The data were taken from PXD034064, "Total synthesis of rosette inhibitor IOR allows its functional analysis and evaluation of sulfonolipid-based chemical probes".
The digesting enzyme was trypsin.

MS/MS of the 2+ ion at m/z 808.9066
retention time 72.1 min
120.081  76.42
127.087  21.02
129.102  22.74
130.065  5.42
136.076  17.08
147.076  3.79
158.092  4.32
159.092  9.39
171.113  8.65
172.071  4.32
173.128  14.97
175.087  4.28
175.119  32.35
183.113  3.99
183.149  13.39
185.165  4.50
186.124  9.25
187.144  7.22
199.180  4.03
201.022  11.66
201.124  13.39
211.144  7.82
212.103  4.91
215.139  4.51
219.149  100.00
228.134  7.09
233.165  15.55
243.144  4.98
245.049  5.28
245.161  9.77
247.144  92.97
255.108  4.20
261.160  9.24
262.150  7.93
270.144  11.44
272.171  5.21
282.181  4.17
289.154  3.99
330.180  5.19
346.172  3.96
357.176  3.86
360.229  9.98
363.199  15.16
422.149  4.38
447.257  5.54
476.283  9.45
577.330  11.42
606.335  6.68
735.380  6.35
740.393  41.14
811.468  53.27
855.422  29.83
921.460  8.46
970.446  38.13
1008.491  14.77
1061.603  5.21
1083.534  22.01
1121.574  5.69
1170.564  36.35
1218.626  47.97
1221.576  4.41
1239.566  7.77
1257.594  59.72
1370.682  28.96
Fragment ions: F immonium 120.081; Y immonium 136.076; y1-NH3 158.092; internal-LS-CO 173.128; y1 175.119; internal-LS-H2O 183.113; internal-TI-CO 187.144; internal-LS 201.124; internal-TI 215.139; a2 219.149; internal-FL-CO 233.165; b2 247.144; internal-FL 261.160; y2 262.150; y3-NH3 346.172; b3 360.229; y3 363.199; b4 447.257; y4 476.283; y5 577.330; y6 740.393; y7 855.422; y8 970.446; y9 1083.534; y10 1170.564; y11 1257.594; y12 1370.682
Assignment: VFLSSLDDYTITSR, probable
Formula: C72H113N17O25
Calculated monoisotopic mass: 1615.8094 Da
Precursor mass error: -6.6 ppm
Intensity explained: 66%
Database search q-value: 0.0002
Protein: Uncharacterized protein (PTSG_09052, F2UM27)
Measured neutral mass: 1615.799 Da
Order not fixed by the main ion series: V1-F2